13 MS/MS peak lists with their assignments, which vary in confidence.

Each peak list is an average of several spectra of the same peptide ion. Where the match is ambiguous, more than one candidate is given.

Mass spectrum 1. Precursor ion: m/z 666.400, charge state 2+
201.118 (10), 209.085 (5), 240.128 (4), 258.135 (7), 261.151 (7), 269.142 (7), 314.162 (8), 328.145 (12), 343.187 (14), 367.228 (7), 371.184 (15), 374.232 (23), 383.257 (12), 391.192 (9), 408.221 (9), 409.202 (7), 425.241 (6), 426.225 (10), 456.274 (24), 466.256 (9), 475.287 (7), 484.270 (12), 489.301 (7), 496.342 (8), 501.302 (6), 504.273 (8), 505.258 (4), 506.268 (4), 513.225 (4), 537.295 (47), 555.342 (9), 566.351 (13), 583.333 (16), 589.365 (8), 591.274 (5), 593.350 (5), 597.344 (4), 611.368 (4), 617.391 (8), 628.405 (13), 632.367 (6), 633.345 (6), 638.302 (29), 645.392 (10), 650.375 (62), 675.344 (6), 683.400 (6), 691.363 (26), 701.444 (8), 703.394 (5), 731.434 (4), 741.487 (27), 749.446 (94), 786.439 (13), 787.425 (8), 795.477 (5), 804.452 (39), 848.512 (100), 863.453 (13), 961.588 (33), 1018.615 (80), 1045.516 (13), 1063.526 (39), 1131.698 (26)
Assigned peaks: 261.151 [y2], 314.162 [b3], 343.187 [a4], 371.184 [b4], 374.232 [y3], 383.257 [internal LGLV], 391.192 [internal YLN], 456.274 [a5], 466.256 [b5-H2O], 475.287 [internal VVLY], 484.270 [b5], 489.301 [internal VLYL], 501.302 [y9-NH3^2+], 504.273 [internal LYLN], 537.295 [y4], 555.342 [a6], 566.351 [y10^2+], 583.333 [b6], 633.345 [y5-NH3], 650.375 [y5], 749.446 [y6], 795.477 [b8], 848.512 [y7], 961.588 [y8], 1018.615 [y9], 1131.698 [y10]
Putative peptide: AELGLVVLYLNK
How sure: almost certain, 99%
Other possibilities: none found
Formula: C63H106N14O17
Bonds covered: 9 of 11
Order not shown by the fragments: A1-E2, N11-K12

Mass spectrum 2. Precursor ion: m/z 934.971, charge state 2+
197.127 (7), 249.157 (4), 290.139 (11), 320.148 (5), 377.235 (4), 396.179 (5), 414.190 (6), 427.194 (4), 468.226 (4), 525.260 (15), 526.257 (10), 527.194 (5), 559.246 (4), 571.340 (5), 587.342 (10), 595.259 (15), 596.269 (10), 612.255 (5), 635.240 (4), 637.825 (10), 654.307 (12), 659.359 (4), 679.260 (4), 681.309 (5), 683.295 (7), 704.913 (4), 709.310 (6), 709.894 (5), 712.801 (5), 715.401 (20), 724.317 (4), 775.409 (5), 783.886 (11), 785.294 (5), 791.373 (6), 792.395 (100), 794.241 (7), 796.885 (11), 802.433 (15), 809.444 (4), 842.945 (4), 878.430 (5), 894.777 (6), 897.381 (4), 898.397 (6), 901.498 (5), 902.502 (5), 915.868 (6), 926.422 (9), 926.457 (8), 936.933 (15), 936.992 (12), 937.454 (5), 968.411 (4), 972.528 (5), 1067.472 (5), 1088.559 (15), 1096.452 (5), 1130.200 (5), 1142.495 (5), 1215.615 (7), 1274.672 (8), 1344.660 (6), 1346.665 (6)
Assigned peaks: 197.127 [internal VP], 290.139 [y2], 414.190 [internal QDAV], 525.260 [b6], 526.257 [b6 isotope], 587.342 [y5], 612.255 [internal PAAEQD], 654.307 [b7], 715.401 [y6], 783.886 [y15-NH3^2+], 792.395 [y15^2+], 802.433 [y7], 897.381 [b9], 901.498 [y8], 902.502 [y8 isotope], 926.457 [prec-NH3^2+], 968.411 [b10], 972.528 [y9], 1067.472 [b11], 1215.615 [y11], 1344.660 [y12]
Putative peptide: ADVPAAEQDAVSQALLDR
How sure: almost certain, 99%
Other possibilities: none found
Formula: C78H129N23O30
Bonds covered: 9 of 17
Order not shown by the fragments: A1-V3, P4-A6, Q8-D9, A14-L16, D17-R18

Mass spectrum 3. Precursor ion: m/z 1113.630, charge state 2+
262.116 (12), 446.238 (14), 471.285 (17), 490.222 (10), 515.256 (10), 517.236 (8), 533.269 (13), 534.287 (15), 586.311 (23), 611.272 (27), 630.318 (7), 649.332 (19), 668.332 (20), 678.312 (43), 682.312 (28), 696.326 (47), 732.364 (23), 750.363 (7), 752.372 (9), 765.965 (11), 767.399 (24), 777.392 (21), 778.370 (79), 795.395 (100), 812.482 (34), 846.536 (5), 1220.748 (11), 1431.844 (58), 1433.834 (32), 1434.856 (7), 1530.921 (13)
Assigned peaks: 262.116 [internal FN], 446.238 [b4], 471.285 [y4], 515.256 [b5-H2O], 533.269 [b5], 586.311 [y5], 668.332 [a6], 678.312 [b6-H2O], 696.326 [b6], 765.965 [y14^2+], 767.399 [a7], 777.392 [b7-H2O], 778.370 [b7-NH3], 795.395 [b7], 812.482 [y7], 1220.748 [y11], 1431.844 [y13], 1530.921 [y14]
Putative peptide: ALFNSYVPNPVLVIIDVQPK
How sure: highly likely, 90%
Other possibilities: none found
Formula: C106H168N24O28
Bonds covered: 8 of 19
Order not shown by the fragments: A1-N4, P8-N9, P10-V13, V17-K20

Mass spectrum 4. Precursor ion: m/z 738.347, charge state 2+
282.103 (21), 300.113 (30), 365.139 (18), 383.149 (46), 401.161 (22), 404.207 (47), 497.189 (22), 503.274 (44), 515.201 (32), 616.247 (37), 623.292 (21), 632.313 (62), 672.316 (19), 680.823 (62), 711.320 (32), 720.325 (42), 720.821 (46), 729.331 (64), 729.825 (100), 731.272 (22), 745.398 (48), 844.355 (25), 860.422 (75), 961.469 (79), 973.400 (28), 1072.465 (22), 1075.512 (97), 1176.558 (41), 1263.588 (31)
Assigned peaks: 282.103 [b3-H2O], 300.113 [b3], 383.149 [b4-H2O], 401.161 [b4], 404.207 [y3], 497.189 [b5-H2O], 503.274 [y4], 515.201 [b5], 616.247 [b6], 623.292 [y11-H2O^2+], 632.313 [y5], 672.316 [y12-NH3^2+], 680.823 [y12^2+], 729.331 [prec-H2O^2+], 729.825 [prec-NH3^2+], 731.272 [b7], 745.398 [y6], 844.355 [b8], 860.422 [y7], 961.469 [y8], 973.400 [b9], 1072.465 [b10], 1075.512 [y9], 1176.558 [y10], 1263.588 [y11]
Putative peptide: DPSTNTDLEVQEK
How sure: almost certain, 99%
Other possibilities: none found
Formula: C60H98N16O27
Bonds covered: 10 of 12
Order not shown by the fragments: Q11-K13

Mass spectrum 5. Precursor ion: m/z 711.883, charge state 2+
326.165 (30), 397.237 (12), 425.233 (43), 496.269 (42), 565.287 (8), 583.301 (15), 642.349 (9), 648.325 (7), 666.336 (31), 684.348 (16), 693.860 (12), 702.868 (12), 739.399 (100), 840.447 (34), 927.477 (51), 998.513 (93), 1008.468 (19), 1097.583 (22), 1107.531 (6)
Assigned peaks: 326.165 [b3], 397.237 [a4], 425.233 [b4], 496.269 [b5], 565.287 [b6-H2O], 583.301 [b6], 642.349 [y6], 666.336 [b7-H2O], 684.348 [b7], 702.868 [prec-H2O^2+], 739.399 [y7], 840.447 [y8], 927.477 [y9], 998.513 [y10], 1097.583 [y11]
Putative peptide: DPLVASTPPAEVAR
How sure: highly likely, 90%
Other possibilities: none found
Formula: C62H103N17O21
Bonds covered: 6 of 13
Order not shown by the fragments: D1-L3, P9-R14

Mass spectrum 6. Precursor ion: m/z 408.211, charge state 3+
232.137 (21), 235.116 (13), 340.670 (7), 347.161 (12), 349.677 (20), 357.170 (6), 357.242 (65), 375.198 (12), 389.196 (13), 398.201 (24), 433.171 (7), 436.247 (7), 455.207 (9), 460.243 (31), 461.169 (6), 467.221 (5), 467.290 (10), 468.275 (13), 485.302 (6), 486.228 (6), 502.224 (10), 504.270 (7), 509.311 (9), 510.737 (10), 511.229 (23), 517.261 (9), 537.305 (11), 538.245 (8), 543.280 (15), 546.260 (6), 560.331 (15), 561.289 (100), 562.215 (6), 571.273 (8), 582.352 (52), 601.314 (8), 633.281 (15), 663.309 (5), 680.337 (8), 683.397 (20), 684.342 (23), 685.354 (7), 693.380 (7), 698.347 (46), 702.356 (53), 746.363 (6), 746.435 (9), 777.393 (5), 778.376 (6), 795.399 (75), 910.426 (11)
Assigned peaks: 232.137 [y2], 235.116 [internal PH], 340.670 [y6-H2O^2+], 347.161 [y3], 349.677 [y6^2+], 357.170 [internal LQD], 389.196 [y7-H2O^2+], 398.201 [y7^2+], 460.243 [y4], 467.221 [internal HTLD], 510.737 [y9-H2O^2+], 511.229 [y9-NH3^2+], 543.280 [y5-H2O], 561.289 [y5], 680.337 [y6-H2O], 698.347 [y6], 777.393 [y7-H2O], 778.376 [y7-NH3], 795.399 [y7], 910.426 [y8]
Putative peptide: ALQDPHTLDGR
How sure: almost certain, 99%
Other possibilities: none found
Formula: C51H83N17O18
Bonds covered: 7 of 10
Order not shown by the fragments: A1-Q3, G10-R11

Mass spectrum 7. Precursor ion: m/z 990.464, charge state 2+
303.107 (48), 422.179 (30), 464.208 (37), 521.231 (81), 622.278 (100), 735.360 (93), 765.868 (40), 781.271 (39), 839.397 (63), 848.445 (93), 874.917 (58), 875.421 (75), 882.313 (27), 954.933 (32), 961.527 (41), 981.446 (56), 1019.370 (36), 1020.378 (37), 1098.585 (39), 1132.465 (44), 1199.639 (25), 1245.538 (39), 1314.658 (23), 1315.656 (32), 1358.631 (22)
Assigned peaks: 303.107 [b3], 464.208 [y4], 521.231 [y5], 622.278 [y6], 735.360 [y7], 765.868 [y14^2+], 781.271 [b7], 839.397 [y15^2+], 848.445 [y8], 874.917 [y16^2+], 875.421 [y16^2+ isotope], 882.313 [b8], 954.933 [y17^2+], 961.527 [y9], 981.446 [prec-H2O^2+], 1019.370 [b9], 1020.378 [b9 isotope], 1098.585 [y10], 1132.465 [b10], 1199.639 [y11], 1245.538 [b11], 1314.658 [y12], 1315.656 [y12 isotope], 1358.631 [b12]
Putative peptide: AC[Carbamidomethyl]AFSEDTHLLLTGGMEK
How sure: almost certain, 99%
Other possibilities: none found
Formula: C84H134N22O29S2
Bonds covered: 13 of 17
Order not shown by the fragments: S5-E6, G15-K18

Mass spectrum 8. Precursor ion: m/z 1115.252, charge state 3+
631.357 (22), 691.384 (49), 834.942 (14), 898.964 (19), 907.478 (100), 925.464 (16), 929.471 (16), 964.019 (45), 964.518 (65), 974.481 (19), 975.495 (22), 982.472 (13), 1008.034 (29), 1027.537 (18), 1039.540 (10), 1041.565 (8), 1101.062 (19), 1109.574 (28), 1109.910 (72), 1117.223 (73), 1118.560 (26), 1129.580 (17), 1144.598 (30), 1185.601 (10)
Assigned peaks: 631.357 [y5], 691.384 [b13^2+], 898.964 [b17-NH3^2+], 907.478 [b17^2+], 964.019 [b18^2+], 964.518 [b18^2+ isotope], 974.481 [y8], 975.495 [y8 isotope], 1027.537 [b20-NH3^2+], 1041.565 [b10], 1109.574 [prec-NH3^3+], 1109.910 [prec-NH3^3+ isotope], 1144.598 [y10], 1185.601 [b23^2+]
Putative peptide: AVANKPAFELLNINGNFISGEGIDEVEEILK
How sure: about even, 60%
Other possibilities: anything else - about even, 40%

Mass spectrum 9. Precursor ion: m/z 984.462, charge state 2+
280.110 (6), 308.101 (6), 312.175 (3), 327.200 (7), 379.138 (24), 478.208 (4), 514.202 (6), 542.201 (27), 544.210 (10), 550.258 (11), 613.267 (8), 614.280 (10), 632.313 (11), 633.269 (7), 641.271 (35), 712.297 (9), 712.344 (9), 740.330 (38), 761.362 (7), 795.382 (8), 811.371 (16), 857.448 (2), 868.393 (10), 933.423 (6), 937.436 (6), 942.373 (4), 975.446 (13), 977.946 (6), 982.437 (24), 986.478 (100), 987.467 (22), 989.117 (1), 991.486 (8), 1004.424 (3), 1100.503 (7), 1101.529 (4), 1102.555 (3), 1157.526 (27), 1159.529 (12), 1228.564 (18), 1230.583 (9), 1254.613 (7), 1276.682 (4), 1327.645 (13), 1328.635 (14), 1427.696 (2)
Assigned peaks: 280.110 [a2], 308.101 [b2], 327.200 [internal VVAG], 379.138 [b3], 514.202 [a4], 542.201 [b4], 613.267 [a5], 632.313 [y6], 641.271 [b5], 712.344 [a6], 740.330 [b6], 761.362 [y7], 795.382 [y15^2+], 811.371 [b7], 868.393 [b8], 975.446 [prec-H2O^2+], 982.437 [b9], 986.478 [y9], 987.467 [y9 isotope], 1100.503 [y10], 1157.526 [y11], 1228.564 [y12], 1327.645 [y13], 1328.635 [y13 isotope]
Putative peptide: C[Carbamidomethyl]FAYVVAGNPQEGLEDAK
How sure: almost certain, 99%
Other possibilities: none found
Formula: C86H130N22O29S
Bonds covered: 10 of 17
Order not shown by the fragments: C1-F2, P10-Q11, G13-K18

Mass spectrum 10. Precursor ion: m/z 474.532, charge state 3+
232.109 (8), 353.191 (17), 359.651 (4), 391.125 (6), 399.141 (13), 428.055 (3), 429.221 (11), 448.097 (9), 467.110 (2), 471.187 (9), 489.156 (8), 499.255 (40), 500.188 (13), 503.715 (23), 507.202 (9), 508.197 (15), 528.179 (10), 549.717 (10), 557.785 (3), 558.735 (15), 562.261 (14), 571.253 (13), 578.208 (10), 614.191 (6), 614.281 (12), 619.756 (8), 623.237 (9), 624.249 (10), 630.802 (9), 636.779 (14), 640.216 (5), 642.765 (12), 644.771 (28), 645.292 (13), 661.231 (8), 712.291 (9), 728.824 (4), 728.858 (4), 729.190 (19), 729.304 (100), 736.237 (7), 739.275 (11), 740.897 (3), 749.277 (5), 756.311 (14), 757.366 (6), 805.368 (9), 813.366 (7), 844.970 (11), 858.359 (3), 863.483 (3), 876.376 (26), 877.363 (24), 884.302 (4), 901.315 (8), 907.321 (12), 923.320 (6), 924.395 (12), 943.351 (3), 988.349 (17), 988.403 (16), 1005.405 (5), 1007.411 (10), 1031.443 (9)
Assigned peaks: 353.191 [y3-H2O], 399.141 [b4-H2O], 499.255 [y5], 507.202 [internal TEEF], 528.179 [b5-H2O], 558.735 [y10-H2O^2+], 614.281 [y6], 644.771 [y12-H2O^2+], 712.291 [y7-NH3], 729.304 [y7], 858.359 [y8-H2O], 876.376 [y8], 923.320 [b8], 988.403 [y9-NH3], 1005.405 [y9]
Putative peptide: DATEEFDDAGHSK
How sure: highly likely, 90%
Other possibilities: none found
Formula: C58H84N16O26
Bonds covered: 5 of 12
Order not shown by the fragments: D1-E4, A9-K13

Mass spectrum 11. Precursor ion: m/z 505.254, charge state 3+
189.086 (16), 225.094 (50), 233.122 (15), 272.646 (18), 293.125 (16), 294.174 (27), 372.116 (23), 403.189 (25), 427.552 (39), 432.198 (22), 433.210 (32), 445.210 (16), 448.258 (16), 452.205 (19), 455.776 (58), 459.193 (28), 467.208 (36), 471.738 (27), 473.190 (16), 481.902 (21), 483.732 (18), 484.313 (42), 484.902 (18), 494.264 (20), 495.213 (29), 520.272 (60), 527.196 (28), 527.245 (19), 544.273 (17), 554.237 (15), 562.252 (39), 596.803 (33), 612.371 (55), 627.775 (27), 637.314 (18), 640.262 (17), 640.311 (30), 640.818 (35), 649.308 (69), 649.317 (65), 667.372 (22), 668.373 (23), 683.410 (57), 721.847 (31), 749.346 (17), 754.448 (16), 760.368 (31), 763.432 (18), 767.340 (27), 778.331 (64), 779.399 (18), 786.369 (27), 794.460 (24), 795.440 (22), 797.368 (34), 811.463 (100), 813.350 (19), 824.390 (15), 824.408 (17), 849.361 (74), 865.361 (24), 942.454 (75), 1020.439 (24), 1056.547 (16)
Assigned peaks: 433.210 [b8^2+], 459.193 [b4], 471.738 [y8^2+], 495.213 [internal VHEE], 520.272 [y4], 562.252 [b10^2+], 596.803 [y10^2+], 627.775 [b11^2+], 640.311 [y11^2+], 640.818 [y11^2+ isotope], 649.317 [y5], 721.847 [y12^2+], 786.369 [y6], 942.454 [y8]
Putative peptide: AYSHIGVHEEMLK
How sure: almost certain, 99%
Other possibilities: none found
Formula: C67H104N18O20S
Bonds covered: 10 of 12
Order not shown by the fragments: G6-V7, L12-K13

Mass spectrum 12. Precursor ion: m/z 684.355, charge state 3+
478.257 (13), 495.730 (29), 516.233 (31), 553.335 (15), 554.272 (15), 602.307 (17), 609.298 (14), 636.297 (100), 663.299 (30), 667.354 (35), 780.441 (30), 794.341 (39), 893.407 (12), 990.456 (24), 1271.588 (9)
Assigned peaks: 478.257 [internal PPSPV], 495.730 [y8^2+], 516.233 [y4], 554.272 [b5], 609.298 [internal PPSPVM], 636.297 [y11^2+], 663.299 [y5], 667.354 [b6], 780.441 [b7], 794.341 [y6], 893.407 [y7], 990.456 [y8], 1271.588 [y11]
Putative peptide: DLPDIIIPPSPVMFPEDR
How sure: highly likely, 90%
Other possibilities: none found
Formula: C94H147N21O28S
Bonds covered: 8 of 17
Order not shown by the fragments: D1-I5, P8-S10, P15-R18

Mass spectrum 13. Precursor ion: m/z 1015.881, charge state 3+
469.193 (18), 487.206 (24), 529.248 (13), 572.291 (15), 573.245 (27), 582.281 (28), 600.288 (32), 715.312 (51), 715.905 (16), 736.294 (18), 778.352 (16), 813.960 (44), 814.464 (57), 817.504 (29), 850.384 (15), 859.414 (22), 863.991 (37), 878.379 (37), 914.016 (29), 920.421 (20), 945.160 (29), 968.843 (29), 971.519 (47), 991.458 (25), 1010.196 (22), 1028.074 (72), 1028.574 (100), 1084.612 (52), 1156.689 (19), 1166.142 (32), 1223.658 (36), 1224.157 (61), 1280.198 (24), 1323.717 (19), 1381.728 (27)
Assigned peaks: 469.193 [b6-H2O], 487.206 [b6], 572.291 [a7], 582.281 [b7-H2O], 600.288 [b7], 715.312 [b8], 715.905 [y12^2+], 813.960 [y14^2+], 814.464 [y14^2+ isotope], 817.504 [y7], 850.384 [a9], 878.379 [b9], 914.016 [y16^2+], 971.519 [y17^2+], 991.458 [b10], 1010.196 [prec-NH3^3+], 1028.074 [y18^2+], 1028.574 [y18^2+ isotope], 1084.612 [y19^2+], 1156.689 [y10], 1166.142 [y20^2+], 1223.658 [y21^2+], 1224.157 [y21^2+ isotope], 1280.198 [y22^2+], 1323.717 [y23^2+]
Putative peptide: AAAADSLDYIIDTVPVHHPLEPYLALLK
How sure: highly likely, 90%
Other possibilities: none found
Formula: C142H221N33O41
Bonds covered: 12 of 27
Order not shown by the fragments: A1-D5, T13-V14, P15-V16, P19-E21, P22-K28

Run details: The sample was taken from Zea mays. Frag. method: CID.